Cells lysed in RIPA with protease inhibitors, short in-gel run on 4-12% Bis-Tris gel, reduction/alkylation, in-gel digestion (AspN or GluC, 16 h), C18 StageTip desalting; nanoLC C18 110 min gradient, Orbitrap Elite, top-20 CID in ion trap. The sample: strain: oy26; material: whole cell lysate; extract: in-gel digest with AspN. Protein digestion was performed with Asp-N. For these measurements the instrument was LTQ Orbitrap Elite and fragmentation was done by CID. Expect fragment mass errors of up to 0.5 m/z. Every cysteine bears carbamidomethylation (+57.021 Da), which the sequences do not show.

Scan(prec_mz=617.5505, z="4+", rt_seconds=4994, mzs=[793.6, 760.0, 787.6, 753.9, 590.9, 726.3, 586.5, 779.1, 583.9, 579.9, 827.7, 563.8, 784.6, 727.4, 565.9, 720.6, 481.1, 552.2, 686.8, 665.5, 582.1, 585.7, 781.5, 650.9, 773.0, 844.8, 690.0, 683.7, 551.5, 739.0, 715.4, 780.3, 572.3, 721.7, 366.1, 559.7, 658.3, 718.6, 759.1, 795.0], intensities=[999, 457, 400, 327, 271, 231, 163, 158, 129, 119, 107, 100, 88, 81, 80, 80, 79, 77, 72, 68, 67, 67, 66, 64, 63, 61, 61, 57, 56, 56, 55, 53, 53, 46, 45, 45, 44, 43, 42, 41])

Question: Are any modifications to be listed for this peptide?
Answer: None to report.

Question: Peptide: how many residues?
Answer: 21 residues in total.

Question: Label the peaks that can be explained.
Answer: b3 (366.1) | b4 (552.2) | b5 (665.5) | b18(3+) (726.3) | b19(3+) (760.0) | b20(3+) (793.6) | y15(3+) or b14-18(3+) (563.8)

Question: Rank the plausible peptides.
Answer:
#1 DHLWLNPDCGLKTRGWPETTA (98%)

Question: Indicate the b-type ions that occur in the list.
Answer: b3, b4, b5, b18, b19 and b20.

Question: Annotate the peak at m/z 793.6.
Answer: The signal at m/z 793.6 is annotated b20(3+): the first 20 residues (DHLWLNPDCGLKTRGWPETT), charge 3+.

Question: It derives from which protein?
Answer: Probable 5-methyltetrahydropteroyltriglutamate--homocysteine methyltransferase (met26, Q9UT19), residues 727 to 747.

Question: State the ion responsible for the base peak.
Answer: At m/z 793.6 the ion is b20(3+), which denotes the first 20 residues (DHLWLNPDCGLKTRGWPETT), charge 3+.